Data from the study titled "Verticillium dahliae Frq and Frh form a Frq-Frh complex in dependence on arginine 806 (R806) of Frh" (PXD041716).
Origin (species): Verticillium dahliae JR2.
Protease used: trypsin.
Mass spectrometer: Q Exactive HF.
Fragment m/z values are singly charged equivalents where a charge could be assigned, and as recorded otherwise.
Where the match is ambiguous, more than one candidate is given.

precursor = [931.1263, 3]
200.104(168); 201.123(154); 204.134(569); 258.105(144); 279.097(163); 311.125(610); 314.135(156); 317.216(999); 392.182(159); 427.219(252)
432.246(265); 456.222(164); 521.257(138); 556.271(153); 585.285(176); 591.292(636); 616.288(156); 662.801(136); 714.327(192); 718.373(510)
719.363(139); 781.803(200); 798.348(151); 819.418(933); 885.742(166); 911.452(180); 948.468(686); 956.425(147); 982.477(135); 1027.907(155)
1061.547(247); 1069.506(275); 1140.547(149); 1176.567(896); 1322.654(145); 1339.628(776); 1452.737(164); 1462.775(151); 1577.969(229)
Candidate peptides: no reliable match
Neutral mass: 2790.357 Da